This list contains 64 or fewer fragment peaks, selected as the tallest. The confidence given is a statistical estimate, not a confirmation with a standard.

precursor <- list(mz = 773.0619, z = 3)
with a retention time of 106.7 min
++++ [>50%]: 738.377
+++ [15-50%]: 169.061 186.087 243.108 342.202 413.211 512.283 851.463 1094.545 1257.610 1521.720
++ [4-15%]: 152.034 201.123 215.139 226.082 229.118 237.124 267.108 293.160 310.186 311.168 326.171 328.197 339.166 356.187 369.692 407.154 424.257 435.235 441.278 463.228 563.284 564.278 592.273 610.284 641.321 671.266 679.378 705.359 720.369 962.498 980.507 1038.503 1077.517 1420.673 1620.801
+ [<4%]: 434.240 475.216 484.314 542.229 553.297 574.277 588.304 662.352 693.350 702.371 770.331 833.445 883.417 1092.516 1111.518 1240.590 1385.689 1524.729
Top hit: GQGILEVVTYYNELPEVHEK
P(correct): 0.99
Other candidates: n/a
Elemental formula: C105H161N25O34
Precursor error: +0.0 ppm
Explained intensity: 75%
Bond coverage: 13 of 19
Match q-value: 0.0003
Protein: Venom factor isoform X1 (LOC106592053, A0ABM3DZ83)
Position in protein: 1444-1463
Organism: Salmo salar
Order taken from the database: G1-Q2, I4-V7, H18-K20
Ion assignments: y(6) (738.377) | b(2) (186.087) | b(3) (243.108) | y(3) (413.211) | b(2)-17 (169.061) | y(9) (1094.545) | y(10) (1257.610) | y(7) (851.463) | y(4) (512.283) | internal-LEV (342.202) | y(12) (1521.720) | internal-PEVHE (592.273) | b(3)-17 (226.082) | internal-HE (267.108) | internal-VT (201.123) | internal-PEVH (463.228) | y(11) (1420.673) | y(8) (980.507) | y(6)^2 (369.692) | internal-EV (229.118) | internal-PEV (326.171) | y(13) (1620.801) | internal-YNE (407.154) | y(6)-18 (720.369) | b(4)-17 (339.166) | y(8)-18 (962.498) | y(5) (641.321) | y(9)-17 (1077.517) | b(7)-18 (679.378) | y(10)-17 (1240.590) | y(7)-18 (833.445)

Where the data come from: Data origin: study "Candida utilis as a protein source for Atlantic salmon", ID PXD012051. Sample from Salmo salar. Conditions of this sample: material: blood plasma. Proteins were proteolysed with trypsin. Instrument of acquisition: Q Exactive.